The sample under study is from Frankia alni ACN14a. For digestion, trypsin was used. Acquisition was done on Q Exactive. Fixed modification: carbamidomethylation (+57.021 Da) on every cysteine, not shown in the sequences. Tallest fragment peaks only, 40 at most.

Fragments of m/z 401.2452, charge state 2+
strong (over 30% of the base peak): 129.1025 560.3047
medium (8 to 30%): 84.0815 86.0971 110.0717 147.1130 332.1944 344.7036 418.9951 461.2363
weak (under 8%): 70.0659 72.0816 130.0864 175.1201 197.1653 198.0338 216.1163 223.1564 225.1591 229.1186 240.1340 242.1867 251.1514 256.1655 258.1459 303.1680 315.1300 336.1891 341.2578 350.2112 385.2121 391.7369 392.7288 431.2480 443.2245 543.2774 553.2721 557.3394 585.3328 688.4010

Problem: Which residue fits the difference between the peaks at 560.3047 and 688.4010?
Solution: The difference is 128.0963, which corresponds to lysine (K), residue mass 128.0950.

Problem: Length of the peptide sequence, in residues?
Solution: It has 7 residues.

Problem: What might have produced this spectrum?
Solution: {"LKVEGQK": "very strong, 99%"}

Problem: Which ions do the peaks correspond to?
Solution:
147.11 → y1
332.19 → y3
461.24 → y4
560.30 → y5
688.40 → y6
344.70 → y6^2+
242.19 → b2
341.26 → b3
129.10 → y1-H2O
130.09 → y1-NH3
258.15 → y2-NH3
443.22 → y4-H2O
543.28 → y5-NH3
336.19 → y6-NH3^2+
225.16 → b2-NH3
392.73 → precursor-NH3^2+
229.12 → VE internal
315.13 → EGQ internal
72.08 → imm V
84.08 → imm K-NH3
86.10 → imm L/I

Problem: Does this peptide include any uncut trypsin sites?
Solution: Yes, 1: after K2.

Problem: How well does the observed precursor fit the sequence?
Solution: Expected m/z 401.2451; deviation +0.3 ppm.